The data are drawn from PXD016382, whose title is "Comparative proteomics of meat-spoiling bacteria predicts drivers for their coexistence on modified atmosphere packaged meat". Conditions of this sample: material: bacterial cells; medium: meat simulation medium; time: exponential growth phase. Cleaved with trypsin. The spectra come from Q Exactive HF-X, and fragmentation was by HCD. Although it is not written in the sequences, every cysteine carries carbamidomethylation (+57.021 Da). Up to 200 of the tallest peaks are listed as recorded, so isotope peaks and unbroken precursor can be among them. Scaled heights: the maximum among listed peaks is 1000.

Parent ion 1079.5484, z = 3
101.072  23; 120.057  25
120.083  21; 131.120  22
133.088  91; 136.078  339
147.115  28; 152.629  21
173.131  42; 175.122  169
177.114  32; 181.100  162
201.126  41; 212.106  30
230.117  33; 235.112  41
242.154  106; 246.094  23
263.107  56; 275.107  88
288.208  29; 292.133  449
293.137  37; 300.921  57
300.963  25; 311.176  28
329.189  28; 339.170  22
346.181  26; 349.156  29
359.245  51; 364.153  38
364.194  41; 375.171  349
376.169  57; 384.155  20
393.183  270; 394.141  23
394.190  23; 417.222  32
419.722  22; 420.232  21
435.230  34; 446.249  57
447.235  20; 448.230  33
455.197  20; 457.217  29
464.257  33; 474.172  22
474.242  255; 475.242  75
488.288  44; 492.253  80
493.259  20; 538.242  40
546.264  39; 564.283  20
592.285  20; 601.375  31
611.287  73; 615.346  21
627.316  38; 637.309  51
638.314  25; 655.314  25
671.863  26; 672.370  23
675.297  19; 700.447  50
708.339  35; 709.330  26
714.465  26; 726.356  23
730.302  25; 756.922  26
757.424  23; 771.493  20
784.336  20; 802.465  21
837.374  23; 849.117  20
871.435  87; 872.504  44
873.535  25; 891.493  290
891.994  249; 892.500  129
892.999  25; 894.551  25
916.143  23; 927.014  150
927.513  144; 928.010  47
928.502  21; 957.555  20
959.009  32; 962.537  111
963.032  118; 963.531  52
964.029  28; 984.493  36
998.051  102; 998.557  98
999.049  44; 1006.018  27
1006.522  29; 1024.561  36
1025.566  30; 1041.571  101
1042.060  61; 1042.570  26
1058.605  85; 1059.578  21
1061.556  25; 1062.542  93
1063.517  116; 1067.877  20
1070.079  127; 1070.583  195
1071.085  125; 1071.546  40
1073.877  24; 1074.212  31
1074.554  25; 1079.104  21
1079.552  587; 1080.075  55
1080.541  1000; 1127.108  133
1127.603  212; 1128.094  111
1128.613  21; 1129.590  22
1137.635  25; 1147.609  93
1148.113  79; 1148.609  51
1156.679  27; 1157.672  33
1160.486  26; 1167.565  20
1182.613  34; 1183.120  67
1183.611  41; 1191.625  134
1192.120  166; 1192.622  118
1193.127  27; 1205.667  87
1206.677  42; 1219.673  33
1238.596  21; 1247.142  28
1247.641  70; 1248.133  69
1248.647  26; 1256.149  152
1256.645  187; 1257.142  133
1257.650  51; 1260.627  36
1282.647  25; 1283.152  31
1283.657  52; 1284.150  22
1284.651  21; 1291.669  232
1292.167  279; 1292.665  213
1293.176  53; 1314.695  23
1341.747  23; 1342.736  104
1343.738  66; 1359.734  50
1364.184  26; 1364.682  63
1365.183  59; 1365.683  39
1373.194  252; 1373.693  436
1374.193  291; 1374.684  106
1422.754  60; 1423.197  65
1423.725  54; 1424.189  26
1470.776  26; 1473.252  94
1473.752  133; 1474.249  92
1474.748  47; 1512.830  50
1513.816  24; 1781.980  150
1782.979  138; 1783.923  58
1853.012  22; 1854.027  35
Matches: {"YQTVYAEENGSAAAPTAGLHFTNELLEAIR": "secure"}
PTMs: none
Theoretical neutral mass: 3235.5786 Da
Error: +13.8 ppm
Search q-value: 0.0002
From protein: S-adenosylmethionine:tRNA ribosyltransferase-isomerase (queA, A0A1D2KIQ1)
Organism: Brochothrix thermosphacta
Marked peaks: 1079.552 [prec+++]; 292.133 [b2]; 1373.693 [y26++ isotope]; 375.171 [b3-H2O]; 136.078 [imm(Y)]; 1374.193 [y26++ 2nd isotope]; 891.493 [y16++]; 1292.167 [y25++ isotope]; 393.183 [b3]; 474.242 [b4-H2O]; 1373.194 [y26++]; 891.994 [y16++ isotope]; 1291.669 [y25++]; 1292.665 [y25++ 2nd isotope]; 1127.603 [y22++ isotope]; 1070.583 [y21++ isotope]; 1256.645 [y24++ isotope]; 175.122 [y1]; 1192.120 [y23++ isotope]; 1256.149 [y24++]; 927.014 [y17++]; 1781.980 [y16]; 927.513 [y17++ isotope]; 1782.979 [y16 isotope]; 1191.625 [y23++]; 1257.142 [y24++ 2nd isotope]; 1473.752 [y28++ isotope]; 1127.108 [y22++]; 892.500 [y16++ 2nd isotope]; 1070.079 [y21++]; 1071.085 [y21++ 2nd isotope]; 963.032 [y18++ isotope]; 1192.622 [y23++ 2nd isotope]; 962.537 [y18++]; 1374.684 [y26++ 3rd isotope]; 242.154 [internal-AGL]; 1342.736 [y11]; 998.051 [y19++]; 1041.571 [y20++]; 998.557 [y19++ isotope]; 1473.252 [y28++]; 1474.249 [y28++ 2nd isotope]; 275.107 [b2-NH3]; 1205.667 [y10]; 1058.605 [y9]; 492.253 [b4]; 475.242 [b4-H2O isotope]; 1247.641 [y24-NH3++]; 1248.133 [y24-NH3++ isotope]; 1183.120 [y23-NH3++]; 1343.738 [y11 isotope]; 1364.682 [y26-NH3++]; 1365.183 [y26-NH3++ isotope]; 1293.176 [y25++ 3rd isotope]; 963.531 [y18++ 2nd isotope]; 1283.657 [y25-H2O++ 2nd isotope]; 637.309 [b5-H2O]; 359.245 [y3]; 1257.650 [y24++ 3rd isotope]; 1512.830 [y13]; 928.010 [y17++ 2nd isotope]; 1474.748 [y28++ 3rd isotope]; 488.288 [y4]; 1206.677 [y10 isotope]; 173.131 [internal-TV-CO]; 364.194 [internal-TVY]; 235.112 [internal-YA]; 201.126 [internal-TV]; 1365.683 [y26-NH3++ 2nd isotope]; 364.153 [internal-YAE]; 293.137 [b2 isotope]; 708.339 [b6-H2O]; 1854.027 [y17 isotope]; 1182.613 [y23-H2O++]; 435.230 [internal-TVYA]; 230.117 [internal-QT]; 464.257 [a4]; 601.375 [y5]; 1074.212 [prec-NH3+++ isotope]; 1283.152 [y25-H2O++ isotope]; 212.106 [internal-QT-H2O]; 288.208 [y2]; 964.029 [y18++ 3rd isotope]; 1247.142 [y24-H2O++]; 311.176 [internal-AAAP]; 329.189 [internal-QTV]; 1193.127 [y23++ 3rd isotope]; 671.863 [y11++]; 346.181 [internal-TVY-H2O]; 756.922 [y13++]; 1364.184 [y26-H2O++]; 709.330 [b6-NH3]; 714.465 [y6]; 1282.647 [y25-H2O++]; 638.314 [b5-H2O isotope]; 892.999 [y16++ 3rd isotope]; 1061.556 [y21-NH3++]; 655.314 [b5]; 1074.554 [prec-NH3+++ 2nd isotope]; 1073.877 [prec-NH3+++]; 101.072 [imm(Q)]; 757.424 [y13++ isotope]; 726.356 [b6]; 672.370 [y11++ isotope]; 1284.150 [y25-H2O++ 3rd isotope]; 1853.012 [y17]; 120.083 [imm(F)]; 957.555 [y8]; 493.259 [b4 isotope]